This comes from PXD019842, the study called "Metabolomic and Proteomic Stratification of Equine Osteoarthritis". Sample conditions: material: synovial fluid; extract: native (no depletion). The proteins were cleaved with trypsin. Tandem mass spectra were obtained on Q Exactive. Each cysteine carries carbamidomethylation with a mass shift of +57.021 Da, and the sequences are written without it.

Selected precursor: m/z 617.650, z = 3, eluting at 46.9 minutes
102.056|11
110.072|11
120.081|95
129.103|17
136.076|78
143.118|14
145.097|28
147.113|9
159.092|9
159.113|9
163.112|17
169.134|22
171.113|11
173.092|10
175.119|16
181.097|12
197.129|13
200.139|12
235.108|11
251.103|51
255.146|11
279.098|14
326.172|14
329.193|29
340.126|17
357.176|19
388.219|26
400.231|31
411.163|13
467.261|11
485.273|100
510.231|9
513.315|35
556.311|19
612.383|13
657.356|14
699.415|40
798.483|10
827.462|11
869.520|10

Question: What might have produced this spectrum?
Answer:
  DYNPVEYTAVSVLAGPR 99%

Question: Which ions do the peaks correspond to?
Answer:
136.076 → immonium Y
251.103 → a2
699.415 → y7
513.315 → y5
400.231 → y4
329.193 → y3
175.119 → y1
279.098 → b2
326.172 → int PVE
612.383 → y6
255.146 → y2-NH3
102.056 → immonium E
869.520 → y9
798.483 → y8
Probably mixed in: ENNAVYAFLGLTAPPGSK, charge 3, m/z 616.99; its peaks: y1 147.113, y4 388.219, y5 485.273, y6 556.311, y7 657.356, y9 827.462